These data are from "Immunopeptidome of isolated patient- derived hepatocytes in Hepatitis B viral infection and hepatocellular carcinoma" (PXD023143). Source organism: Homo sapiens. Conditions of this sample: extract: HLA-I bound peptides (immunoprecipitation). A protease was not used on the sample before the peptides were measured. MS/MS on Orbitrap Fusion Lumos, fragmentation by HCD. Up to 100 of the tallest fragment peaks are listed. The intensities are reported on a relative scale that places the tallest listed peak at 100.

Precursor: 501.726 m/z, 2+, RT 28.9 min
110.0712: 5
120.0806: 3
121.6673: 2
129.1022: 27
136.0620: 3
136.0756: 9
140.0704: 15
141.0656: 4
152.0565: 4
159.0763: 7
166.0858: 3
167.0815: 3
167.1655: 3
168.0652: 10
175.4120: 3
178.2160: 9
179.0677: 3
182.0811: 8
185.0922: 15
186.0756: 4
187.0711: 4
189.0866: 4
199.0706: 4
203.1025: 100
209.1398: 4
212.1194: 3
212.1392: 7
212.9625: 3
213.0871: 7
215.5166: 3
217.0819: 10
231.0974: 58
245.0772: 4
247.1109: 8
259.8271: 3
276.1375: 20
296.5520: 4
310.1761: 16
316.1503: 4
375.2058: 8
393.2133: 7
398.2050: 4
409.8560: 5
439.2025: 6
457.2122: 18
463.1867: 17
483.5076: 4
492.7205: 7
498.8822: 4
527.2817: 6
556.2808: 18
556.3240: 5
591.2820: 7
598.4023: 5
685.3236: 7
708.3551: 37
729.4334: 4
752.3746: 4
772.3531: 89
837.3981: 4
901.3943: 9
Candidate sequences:
#1 TESEVM[+15.9949]KY | 99%
Chemical formula: C42H67N9O17S; Calculated monoisotopic mass: 1001.4376 Da; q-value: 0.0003; Neutral mass: 1001.437 Da; Residues whose order the peaks leave open: none
Interpreted peaks: a2 (203.1025), y6 (772.3531), b2 (231.0974), y6-CH4SO (708.3551), internal-M[+15.9949]K (276.1375), y3 (457.2122), y4 (556.2808), internal-SEVM[+15.9949] (463.1867), y2 (310.1761), internal-ES (217.0819), imm. Y (136.0756), y7 (901.3943), internal-VM[+15.9949] (247.1109), y1 (182.0811), internal-VM[+15.9949]K (375.2058), y5 (685.3236), b2-H2O (213.0871), parent-H2O++ (492.7205), y3-CH4SO (393.2133), y3-H2O (439.2025), internal-SEV (316.1503), internal-ES-H2O (199.0706), internal-ES-CO (189.0866), y7-CH4SO (837.3981)